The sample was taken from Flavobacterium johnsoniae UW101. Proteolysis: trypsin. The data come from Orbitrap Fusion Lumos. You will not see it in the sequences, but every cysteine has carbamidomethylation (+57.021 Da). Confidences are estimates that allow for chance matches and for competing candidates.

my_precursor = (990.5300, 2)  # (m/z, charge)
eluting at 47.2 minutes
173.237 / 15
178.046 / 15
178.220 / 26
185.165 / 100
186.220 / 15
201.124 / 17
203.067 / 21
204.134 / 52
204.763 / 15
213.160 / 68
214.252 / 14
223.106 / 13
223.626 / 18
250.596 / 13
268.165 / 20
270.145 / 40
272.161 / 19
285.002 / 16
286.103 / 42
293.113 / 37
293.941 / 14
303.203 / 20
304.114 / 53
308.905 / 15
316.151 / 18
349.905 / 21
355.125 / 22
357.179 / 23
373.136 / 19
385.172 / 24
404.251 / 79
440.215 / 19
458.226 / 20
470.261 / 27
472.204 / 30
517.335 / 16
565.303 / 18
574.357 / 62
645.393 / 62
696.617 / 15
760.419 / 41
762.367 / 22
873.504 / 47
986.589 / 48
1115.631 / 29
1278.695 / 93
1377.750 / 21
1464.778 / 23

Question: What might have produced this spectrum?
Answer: VLSDTSVYEIIDAGITVGK
Certainty: firm

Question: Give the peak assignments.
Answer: 185.17 (a2), 201.12 (internal-LS), 203.07 (internal-SD), 204.13 (y2), 213.16 (b2), 272.16 (internal-GIT), 286.10 (internal-SDT-H2O), 293.11 (internal-YE), 303.20 (y3), 304.11 (internal-SDT), 316.15 (internal-LSD), 357.18 (internal-IDAG), 404.25 (y4), 517.34 (y5), 574.36 (y6), 645.39 (y7), 760.42 (y8), 873.50 (y9), 986.59 (y10), 1115.63 (y11), 1278.70 (y12)

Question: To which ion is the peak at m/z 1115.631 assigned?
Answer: m/z 1115.631 is y11: the last 11 residues (EIIDAGITVGK), charge 1+.

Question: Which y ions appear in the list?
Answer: y2, y3, y4, y5, y6, y7, y8, y9, y10, y11 and y12.

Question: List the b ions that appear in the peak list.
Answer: b2.

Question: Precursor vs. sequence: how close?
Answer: Compared with the calculated m/z (990.5304), the error amounts to -0.4 ppm.